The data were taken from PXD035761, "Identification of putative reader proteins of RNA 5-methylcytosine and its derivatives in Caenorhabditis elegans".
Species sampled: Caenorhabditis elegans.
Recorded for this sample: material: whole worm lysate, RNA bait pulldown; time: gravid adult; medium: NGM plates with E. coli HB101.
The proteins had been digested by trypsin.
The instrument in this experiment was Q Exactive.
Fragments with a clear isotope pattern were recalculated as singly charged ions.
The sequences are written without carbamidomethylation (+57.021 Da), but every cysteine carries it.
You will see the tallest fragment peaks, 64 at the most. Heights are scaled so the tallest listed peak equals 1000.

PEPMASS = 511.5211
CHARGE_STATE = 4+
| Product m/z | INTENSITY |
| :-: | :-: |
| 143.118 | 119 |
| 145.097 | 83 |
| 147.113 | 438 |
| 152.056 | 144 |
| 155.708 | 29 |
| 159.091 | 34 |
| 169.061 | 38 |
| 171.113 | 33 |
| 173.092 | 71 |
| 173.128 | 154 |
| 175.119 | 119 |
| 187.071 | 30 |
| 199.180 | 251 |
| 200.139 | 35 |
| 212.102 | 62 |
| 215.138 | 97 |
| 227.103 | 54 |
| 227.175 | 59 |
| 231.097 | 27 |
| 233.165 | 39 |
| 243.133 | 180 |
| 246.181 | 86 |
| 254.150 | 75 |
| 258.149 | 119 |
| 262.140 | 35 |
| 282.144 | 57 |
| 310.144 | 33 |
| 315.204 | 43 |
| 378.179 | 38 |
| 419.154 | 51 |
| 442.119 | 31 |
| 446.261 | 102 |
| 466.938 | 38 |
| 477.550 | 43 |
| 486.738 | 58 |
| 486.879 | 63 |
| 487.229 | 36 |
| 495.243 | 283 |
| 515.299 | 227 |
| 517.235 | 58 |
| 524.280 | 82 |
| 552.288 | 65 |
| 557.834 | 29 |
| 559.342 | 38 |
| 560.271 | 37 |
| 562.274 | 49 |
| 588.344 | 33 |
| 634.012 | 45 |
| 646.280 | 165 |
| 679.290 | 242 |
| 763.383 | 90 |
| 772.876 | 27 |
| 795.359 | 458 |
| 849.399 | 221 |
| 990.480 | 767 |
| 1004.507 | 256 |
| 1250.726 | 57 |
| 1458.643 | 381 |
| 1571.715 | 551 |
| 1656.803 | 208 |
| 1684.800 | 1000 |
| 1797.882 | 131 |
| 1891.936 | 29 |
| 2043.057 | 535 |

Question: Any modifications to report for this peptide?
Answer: No, none to report.

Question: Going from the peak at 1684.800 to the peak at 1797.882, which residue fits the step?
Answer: The separation is 113.082, consistent with leucine or isoleucine (L/I) at residue mass 113.084.

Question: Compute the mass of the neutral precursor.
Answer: 2042.055 Da, obtained as 4 × (m/z − 1.00728).

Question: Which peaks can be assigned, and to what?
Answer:
1684.800 b14
1571.715 b13
2043.057 precursor
147.113 y1
1458.643 b12
1656.803 a14
646.280 b6
1797.882 b15
246.181 y2
486.879 b12^3
517.235 b5
1250.726 y10
562.274 b14^3

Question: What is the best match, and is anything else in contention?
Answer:
* GSTRDEFHNREEILIVK, probability 0.99